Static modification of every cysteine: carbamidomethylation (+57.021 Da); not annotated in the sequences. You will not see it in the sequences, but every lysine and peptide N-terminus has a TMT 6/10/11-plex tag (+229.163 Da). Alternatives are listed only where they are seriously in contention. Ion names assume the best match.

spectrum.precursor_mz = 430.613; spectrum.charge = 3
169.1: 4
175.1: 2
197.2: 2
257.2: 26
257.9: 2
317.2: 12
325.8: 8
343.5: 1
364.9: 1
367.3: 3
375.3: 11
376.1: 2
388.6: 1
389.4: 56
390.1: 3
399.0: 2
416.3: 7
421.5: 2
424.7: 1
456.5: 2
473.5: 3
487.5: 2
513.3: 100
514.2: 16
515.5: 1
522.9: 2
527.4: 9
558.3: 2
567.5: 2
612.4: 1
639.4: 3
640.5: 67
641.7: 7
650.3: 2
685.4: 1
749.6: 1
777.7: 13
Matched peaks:
ion	m/z
y(1)	175.1
y(3)	317.2
y(4)	416.3
y(5)	513.3
y(5)^2+	257.2
y(6)^2+	325.8
b(3)	527.4
b(4)	640.5
b(5)	777.7
b(5)^2+	389.4
b(9)^2+	558.3
y(5) isotope	514.2
Suggested sequence: LIALHPVAAR
Match confidence: 0.99
Elemental formula: C57[13C]4H105N16[15N]O13 | Calculated mass: 1288.8182 Da | Explained intensity: 84% | Backbone bonds with an ion: 6 of 9 | Protein's organism: Paratrimastix pyriformis | Precursor neutral mass: 1288.817 Da

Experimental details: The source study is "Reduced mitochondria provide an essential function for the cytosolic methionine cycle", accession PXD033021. The sample analysed here came from Paratrimastix pyriformis. Recorded for this sample: material: cells; tmt channels: differential centrifugation subcellular fractions (LOPIT). The digest was prepared with trypsin. Acquired on Orbitrap Fusion with CID. Fragment m/z values are accurate only to about 0.5.